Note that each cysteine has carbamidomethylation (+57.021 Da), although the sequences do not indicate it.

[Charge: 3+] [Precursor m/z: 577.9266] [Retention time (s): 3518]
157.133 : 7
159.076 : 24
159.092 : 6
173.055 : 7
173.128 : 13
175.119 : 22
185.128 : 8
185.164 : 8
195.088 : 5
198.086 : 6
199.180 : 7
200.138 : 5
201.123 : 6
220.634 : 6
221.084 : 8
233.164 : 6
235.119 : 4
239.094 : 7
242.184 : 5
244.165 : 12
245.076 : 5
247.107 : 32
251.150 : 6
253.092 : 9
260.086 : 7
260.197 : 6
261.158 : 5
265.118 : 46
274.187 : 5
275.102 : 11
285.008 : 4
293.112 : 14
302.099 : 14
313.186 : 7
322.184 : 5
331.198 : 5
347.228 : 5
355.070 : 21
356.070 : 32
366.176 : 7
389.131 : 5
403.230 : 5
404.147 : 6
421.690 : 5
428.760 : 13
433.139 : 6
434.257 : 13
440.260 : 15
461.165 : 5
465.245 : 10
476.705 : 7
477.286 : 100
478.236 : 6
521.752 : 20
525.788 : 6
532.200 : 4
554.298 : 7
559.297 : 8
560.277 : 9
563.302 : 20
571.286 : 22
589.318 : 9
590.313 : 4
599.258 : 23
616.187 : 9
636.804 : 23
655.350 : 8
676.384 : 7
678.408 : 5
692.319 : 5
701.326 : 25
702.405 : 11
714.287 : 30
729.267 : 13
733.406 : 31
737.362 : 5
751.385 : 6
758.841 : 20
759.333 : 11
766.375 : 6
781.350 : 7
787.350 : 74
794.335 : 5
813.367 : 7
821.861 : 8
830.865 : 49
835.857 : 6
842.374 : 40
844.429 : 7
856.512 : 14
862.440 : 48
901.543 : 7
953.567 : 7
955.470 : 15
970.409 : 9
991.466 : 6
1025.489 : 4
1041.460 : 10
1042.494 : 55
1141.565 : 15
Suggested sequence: ASGDEMVSLKDYCTR (very strong, 99%)
Chemical formula: C70H114N20O27S2 | Theoretical neutral mass: 1730.7604 Da | Error: -1.4 ppm | Explained intensity: 38% | Cleavages seen: 12 of 14 | Precursor neutral mass: 1730.758 Da | Peptide ends: one end was not made by the enzyme
Interpreted peaks: {"175.119": "y1", "599.258": "y4", "714.287": "y5", "842.374": "y6", "421.690": "y6^2+", "955.470": "y7", "478.236": "y7^2+", "1042.494": "y8", "521.752": "y8^2+", "1141.565": "y9", "571.286": "y9^2+", "636.804": "y10^2+", "701.326": "y11^2+", "758.841": "y12^2+", "787.350": "y13^2+", "830.865": "y14^2+", "159.076": "b2", "692.319": "y11-18^2+", "821.861": "y14-18^2+", "198.086": "b3-18", "260.086": "int(SGD)", "302.099": "int(GDE)", "389.131": "int(SGDE)", "433.139": "int(GDEM)"}

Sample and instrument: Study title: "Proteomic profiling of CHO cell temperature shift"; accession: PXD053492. Sample species: Cricetulus griseus. Sample conditions: strain: CHO-K1 (monoclonal antibody producing); material: cells; medium: SFM-II; treatment: 37 °C (no shift). enzyme=trypsin. Fragmentation was carried out by HCD, with Orbitrap Eclipse as the instrument.